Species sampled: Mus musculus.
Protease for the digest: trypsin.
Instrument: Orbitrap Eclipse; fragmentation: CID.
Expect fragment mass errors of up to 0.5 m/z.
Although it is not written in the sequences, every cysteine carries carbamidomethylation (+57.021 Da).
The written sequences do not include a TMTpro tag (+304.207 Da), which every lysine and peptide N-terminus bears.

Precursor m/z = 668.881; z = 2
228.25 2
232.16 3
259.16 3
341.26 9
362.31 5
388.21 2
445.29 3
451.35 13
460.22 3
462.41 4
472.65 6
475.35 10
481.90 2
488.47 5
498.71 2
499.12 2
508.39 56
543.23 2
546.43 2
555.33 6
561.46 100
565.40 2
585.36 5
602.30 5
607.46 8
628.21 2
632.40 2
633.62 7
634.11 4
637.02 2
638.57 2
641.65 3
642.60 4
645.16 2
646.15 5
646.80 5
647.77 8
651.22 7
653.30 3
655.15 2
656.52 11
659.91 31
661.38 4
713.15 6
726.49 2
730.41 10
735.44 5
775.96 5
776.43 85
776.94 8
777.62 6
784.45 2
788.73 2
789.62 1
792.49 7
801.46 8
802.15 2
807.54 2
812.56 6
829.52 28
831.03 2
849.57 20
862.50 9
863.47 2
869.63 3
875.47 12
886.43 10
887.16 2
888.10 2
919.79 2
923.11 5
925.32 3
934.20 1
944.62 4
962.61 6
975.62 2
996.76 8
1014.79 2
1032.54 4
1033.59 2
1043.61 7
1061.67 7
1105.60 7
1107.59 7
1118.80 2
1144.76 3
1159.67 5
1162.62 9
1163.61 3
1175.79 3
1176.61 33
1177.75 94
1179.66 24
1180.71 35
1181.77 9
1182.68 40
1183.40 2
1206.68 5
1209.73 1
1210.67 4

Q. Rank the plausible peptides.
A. GIWDVSVTR
Confidence: 99%

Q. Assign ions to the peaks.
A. 259.16 y2-NH3, 362.31 b1, 445.29 y4-NH3, 475.35 b2, 561.46 y5, 659.91 parent-H2O^2, 661.38 b3, 776.43 b4, 862.50 y7, 863.47 y7 isotope, 875.47 b5, 944.62 b6-H2O, 962.61 b6, 975.62 y8, 1043.61 b7-H2O, 1061.67 b7, 1162.62 b8, 1163.61 b8 isotope

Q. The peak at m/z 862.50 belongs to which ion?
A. m/z 862.50 = y7; the last 7 residues (WDVSVTR), charge 1+.